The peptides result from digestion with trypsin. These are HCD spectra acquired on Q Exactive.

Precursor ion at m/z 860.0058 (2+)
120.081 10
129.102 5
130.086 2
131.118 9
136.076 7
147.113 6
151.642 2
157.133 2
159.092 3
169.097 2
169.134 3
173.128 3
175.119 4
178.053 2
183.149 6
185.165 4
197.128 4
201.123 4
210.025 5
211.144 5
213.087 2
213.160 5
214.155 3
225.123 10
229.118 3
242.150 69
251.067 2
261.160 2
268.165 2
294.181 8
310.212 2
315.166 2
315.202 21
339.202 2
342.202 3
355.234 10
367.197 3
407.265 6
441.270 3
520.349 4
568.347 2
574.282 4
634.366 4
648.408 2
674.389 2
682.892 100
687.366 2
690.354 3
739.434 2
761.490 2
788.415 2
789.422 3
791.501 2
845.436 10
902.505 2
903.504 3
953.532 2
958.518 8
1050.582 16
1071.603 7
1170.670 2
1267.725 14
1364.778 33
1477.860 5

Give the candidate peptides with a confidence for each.
1. LQLPPVLLGTLGSDPAK (confident, 99%)

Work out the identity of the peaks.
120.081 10 ?
129.102 5 y1-H2O
130.086 2 y1-NH3
131.118 9 ?
136.076 7 ?
147.113 6 y1
151.642 2 ?
157.133 2 ?
159.092 3 ?
169.097 2 internal-PA
169.134 3 internal-PV-CO
173.128 3 ?
175.119 4 ?
178.053 2 ?
183.149 6 internal-LP-CO
185.165 4 internal-VL-CO
197.128 4 internal-PV
201.123 4 y2-NH3
210.025 5 ?
211.144 5 internal-LP
213.087 2 internal-DP
213.160 5 internal-VL
214.155 3 a2
225.123 10 b2-NH3
229.118 3 ?
242.150 69 b2
251.067 2 ?
261.160 2 ?
268.165 2 ?
294.181 8 internal-PPV
310.212 2 internal-PVL
315.166 2 ?
315.202 21 y3
339.202 2 internal-QLP
342.202 3 ?
355.234 10 b3
367.197 3 ?
407.265 6 internal-LPPV
441.270 3 ?
520.349 4 internal-PPVLL
568.347 2 ?
574.282 4 y6
634.366 4 y13²⁺
648.408 2 b6
674.389 2 ?
682.892 100 y14²⁺
687.366 2 y7
690.354 3 ?
739.434 2 y15²⁺
761.490 2 b7
788.415 2 y8
789.422 3 ?
791.501 2 ?
845.436 10 y9
902.505 2 ?
903.504 3 ?
953.532 2 ?
958.518 8 y10
1050.582 16 ?
1071.603 7 y11
1170.670 2 y12
1267.725 14 y13
1364.778 33 y14
1477.860 5 y15